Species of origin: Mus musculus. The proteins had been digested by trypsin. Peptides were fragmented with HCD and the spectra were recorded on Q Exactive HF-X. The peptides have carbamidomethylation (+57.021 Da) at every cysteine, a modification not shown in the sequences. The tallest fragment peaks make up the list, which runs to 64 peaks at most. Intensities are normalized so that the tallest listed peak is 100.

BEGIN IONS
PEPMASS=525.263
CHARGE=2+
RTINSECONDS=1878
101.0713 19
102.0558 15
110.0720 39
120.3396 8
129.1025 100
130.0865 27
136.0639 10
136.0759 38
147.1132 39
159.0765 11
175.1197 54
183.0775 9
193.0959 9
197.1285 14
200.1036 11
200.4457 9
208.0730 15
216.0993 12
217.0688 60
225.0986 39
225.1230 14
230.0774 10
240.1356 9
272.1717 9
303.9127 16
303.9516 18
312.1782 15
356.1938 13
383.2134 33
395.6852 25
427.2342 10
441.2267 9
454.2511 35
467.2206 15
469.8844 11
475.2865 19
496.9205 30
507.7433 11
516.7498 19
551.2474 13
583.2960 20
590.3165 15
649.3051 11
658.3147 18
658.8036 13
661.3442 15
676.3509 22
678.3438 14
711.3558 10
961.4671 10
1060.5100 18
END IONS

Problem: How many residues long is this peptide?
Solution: Number of residues: 9.

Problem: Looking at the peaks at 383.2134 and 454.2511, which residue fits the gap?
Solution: Peak-to-peak difference 71.0377; matches alanine (A), residue mass 71.0371.

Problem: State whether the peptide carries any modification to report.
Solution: Yes, it bears cyclisation to pyroglutamate on the N-terminus.

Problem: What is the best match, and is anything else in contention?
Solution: (pyro)-QINQEAAHR [99%]

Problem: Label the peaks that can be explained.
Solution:
175.1197: y1
110.0720: immonium H
454.2511: y4
383.2134: y3
583.2960: y5
516.7498: precursor-17^2
101.0713: immonium Q
102.0558: immonium E
467.2206: b4
312.1782: y2
225.1230: b2
197.1285: a2
356.1938: internal INQ
649.3051: b6-18
711.3558: y6